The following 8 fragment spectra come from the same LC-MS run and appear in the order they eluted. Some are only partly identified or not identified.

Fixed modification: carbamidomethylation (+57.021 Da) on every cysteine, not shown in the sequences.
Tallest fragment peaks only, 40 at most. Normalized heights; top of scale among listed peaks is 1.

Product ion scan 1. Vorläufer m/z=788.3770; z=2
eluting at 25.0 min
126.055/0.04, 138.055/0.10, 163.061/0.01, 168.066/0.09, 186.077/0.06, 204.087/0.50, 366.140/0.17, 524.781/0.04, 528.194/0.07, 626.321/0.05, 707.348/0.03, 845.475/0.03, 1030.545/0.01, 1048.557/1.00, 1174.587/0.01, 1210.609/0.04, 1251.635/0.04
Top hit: no reliable match
Precursor neutral mass: 1574.739 Da

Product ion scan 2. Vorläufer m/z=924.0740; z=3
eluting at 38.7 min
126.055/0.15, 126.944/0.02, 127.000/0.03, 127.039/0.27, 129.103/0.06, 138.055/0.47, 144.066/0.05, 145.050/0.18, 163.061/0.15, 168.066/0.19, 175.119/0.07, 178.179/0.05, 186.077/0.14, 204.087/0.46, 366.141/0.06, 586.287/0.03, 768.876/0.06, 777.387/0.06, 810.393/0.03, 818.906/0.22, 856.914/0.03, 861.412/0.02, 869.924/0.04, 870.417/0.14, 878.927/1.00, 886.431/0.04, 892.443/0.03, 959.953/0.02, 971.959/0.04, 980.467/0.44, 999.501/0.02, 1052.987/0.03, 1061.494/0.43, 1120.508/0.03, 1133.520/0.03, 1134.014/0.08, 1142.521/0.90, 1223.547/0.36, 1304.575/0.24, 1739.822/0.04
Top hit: no reliable match
Precursor neutral mass: 2769.200 Da

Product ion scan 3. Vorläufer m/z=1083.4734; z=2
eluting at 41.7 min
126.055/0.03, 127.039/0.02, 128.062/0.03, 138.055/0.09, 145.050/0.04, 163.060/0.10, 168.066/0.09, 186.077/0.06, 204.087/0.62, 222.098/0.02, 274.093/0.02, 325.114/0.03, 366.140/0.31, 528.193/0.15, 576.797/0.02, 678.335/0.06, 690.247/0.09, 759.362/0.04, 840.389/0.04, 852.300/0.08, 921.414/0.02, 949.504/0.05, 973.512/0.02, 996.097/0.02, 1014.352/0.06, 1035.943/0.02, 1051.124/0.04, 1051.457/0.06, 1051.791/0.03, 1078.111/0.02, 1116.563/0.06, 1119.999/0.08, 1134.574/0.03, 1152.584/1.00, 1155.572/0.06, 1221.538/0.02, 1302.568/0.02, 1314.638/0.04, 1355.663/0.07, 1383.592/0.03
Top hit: none found
Precursor neutral mass: 2164.932 Da

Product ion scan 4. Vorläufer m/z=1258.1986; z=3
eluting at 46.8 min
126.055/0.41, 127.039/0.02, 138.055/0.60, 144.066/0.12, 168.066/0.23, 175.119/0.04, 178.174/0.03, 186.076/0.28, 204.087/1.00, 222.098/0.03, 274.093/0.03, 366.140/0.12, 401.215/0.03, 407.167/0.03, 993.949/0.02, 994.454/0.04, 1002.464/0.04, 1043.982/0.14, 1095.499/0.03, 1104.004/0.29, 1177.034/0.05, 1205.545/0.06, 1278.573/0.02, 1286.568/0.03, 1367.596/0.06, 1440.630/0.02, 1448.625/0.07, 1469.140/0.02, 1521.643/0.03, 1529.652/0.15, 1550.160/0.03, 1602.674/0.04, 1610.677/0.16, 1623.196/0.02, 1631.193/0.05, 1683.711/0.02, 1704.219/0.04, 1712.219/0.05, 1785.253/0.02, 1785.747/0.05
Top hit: no confident match
Precursor neutral mass: 3771.574 Da

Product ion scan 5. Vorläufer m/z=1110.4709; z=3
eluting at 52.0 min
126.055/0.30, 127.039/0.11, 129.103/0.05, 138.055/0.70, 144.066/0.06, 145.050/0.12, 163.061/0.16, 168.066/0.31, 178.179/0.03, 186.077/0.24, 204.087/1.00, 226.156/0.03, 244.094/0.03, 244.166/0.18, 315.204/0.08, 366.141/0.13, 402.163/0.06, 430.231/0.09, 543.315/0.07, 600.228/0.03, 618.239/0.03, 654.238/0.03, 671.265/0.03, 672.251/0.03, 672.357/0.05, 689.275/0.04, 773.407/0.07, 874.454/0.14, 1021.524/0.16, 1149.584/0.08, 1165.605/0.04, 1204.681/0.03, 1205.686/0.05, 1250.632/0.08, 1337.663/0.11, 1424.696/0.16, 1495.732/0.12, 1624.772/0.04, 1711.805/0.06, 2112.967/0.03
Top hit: unknown
Precursor neutral mass: 3328.391 Da

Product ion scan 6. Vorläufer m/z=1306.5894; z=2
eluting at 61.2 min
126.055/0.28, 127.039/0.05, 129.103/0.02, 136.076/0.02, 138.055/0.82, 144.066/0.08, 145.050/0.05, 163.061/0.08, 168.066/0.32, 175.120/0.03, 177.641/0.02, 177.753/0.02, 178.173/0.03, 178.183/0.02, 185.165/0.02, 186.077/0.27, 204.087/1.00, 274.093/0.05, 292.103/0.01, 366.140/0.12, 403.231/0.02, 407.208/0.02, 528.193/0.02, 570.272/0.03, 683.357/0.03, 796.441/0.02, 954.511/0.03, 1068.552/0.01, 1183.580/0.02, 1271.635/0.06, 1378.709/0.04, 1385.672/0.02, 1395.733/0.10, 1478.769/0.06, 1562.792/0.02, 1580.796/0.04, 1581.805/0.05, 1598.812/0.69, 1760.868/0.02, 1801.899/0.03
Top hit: LVDNGTLLYTMR with an N-glycan of about 1216 Da, composition not settled
Est. probability: 90%
Precursor neutral mass: 2611.164 Da
Fragment ions:
126.055/0.28 ?, 127.039/0.05 ?, 129.103/0.02 ?, 136.076/0.02 Y immonium, 138.055/0.82 oxonium HexNAc fragment, 144.066/0.08 oxonium HexNAc fragment, 145.050/0.05 ?, 163.061/0.08 ?, 168.066/0.32 oxonium HexNAc-2H2O, 175.120/0.03 y1, 177.641/0.02 ?, 177.753/0.02 ?, 178.173/0.03 ?, 178.183/0.02 ?, 185.165/0.02 a2, 186.077/0.27 oxonium HexNAc-H2O, 204.087/1.00 oxonium HexNAc, 274.093/0.05 ?, 292.103/0.01 ?, 366.140/0.12 oxonium HexHexNAc, 403.231/0.02 ?, 407.208/0.02 y3, 528.193/0.02 oxonium Hex2HexNAc, 570.272/0.03 y4, 683.357/0.03 y5, 796.441/0.02 y6, 954.511/0.03 y8, 1068.552/0.01 y9, 1183.580/0.02 y10, 1271.635/0.06 ?, 1378.709/0.04 ?, 1385.672/0.02 ?, 1395.733/0.10 Y0, 1478.769/0.06 ?, 1562.792/0.02 ?, 1580.796/0.04 ?, 1581.805/0.05 ?, 1598.812/0.69 Y1, 1760.868/0.02 ?, 1801.899/0.03 Y2

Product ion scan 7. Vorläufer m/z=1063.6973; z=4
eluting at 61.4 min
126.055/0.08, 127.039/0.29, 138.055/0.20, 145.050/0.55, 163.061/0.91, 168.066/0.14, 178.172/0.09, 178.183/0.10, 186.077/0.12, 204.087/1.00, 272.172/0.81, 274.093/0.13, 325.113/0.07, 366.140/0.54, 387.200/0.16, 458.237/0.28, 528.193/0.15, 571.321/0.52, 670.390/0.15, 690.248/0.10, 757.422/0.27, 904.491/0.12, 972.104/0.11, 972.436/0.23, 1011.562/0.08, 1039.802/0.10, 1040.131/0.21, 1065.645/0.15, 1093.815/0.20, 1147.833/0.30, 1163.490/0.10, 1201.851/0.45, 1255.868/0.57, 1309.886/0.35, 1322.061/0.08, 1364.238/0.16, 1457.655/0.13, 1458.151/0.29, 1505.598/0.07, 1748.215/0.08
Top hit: HNNDTQHIWESDSNEFSVIADPR with an N-glycan of about 1541 Da, composition not settled
Est. probability: 90%
Precursor neutral mass: 4250.760 Da
Fragment ions:
126.055/0.08 ?, 127.039/0.29 ?, 138.055/0.20 oxonium HexNAc fragment, 145.050/0.55 ?, 163.061/0.91 ?, 168.066/0.14 oxonium HexNAc-2H2O, 178.172/0.09 ?, 178.183/0.10 ?, 186.077/0.12 oxonium HexNAc-H2O, 204.087/1.00 oxonium HexNAc, 272.172/0.81 y2, 274.093/0.13 ?, 325.113/0.07 ?, 366.140/0.54 oxonium HexHexNAc, 387.200/0.16 y3, 458.237/0.28 y4, 528.193/0.15 oxonium Hex2HexNAc, 571.321/0.52 y5, 670.390/0.15 y6, 690.248/0.10 ?, 757.422/0.27 y7, 904.491/0.12 y8, 972.104/0.11 Y1+++, 972.436/0.23 Y1+++ 13C, 1011.562/0.08 ?, 1039.802/0.10 Y2+++, 1040.131/0.21 Y2+++ 13C, 1065.645/0.15 ?, 1093.815/0.20 Y3+++, 1147.833/0.30 Y4+++, 1163.490/0.10 ?, 1201.851/0.45 Y5+++, 1255.868/0.57 ?, 1309.886/0.35 ?, 1322.061/0.08 ?, 1364.238/0.16 ?, 1457.655/0.13 Y1++, 1458.151/0.29 Y1++ 13C, 1505.598/0.07 ?, 1748.215/0.08 ?

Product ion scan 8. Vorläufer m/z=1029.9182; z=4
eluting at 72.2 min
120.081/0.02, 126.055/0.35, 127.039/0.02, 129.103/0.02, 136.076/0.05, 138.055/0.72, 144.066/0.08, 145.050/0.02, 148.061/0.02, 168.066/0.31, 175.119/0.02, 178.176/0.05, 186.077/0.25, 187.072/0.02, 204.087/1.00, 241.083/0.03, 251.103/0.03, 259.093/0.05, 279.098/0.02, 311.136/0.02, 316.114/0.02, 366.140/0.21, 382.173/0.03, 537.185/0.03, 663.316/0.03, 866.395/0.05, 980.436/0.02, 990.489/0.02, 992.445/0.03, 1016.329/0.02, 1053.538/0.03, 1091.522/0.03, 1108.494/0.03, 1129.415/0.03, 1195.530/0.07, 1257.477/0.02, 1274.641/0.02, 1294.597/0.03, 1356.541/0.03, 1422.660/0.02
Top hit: none found
Precursor neutral mass: 4115.644 Da

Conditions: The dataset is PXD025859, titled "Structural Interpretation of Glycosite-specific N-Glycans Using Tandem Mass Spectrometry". The study develops StrucGP, an algorithm for interpreting site-specific N-glycan structures on intact glycopeptides from tandem mass spectra. Intact glycopeptides from mouse brain, Drosophila cells and a mixture of four standard glycoproteins were analysed, using different combinations of desalting and enrichment columns and exoglycosidase digestions (sialidase, fucosidase, hexosaminidase, galactosidase) to validate the structure assignments. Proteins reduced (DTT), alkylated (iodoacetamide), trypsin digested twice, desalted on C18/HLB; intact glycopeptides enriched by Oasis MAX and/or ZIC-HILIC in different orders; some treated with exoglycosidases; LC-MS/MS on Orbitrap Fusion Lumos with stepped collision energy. Recorded for this sample: organism: Mus musculus; material: brain; treatment: untreated; extract: MAX glycopeptide enrichment. enzyme=trypsin. Mass spectrometer: Orbitrap Fusion Lumos. Fragmentation method: HCD.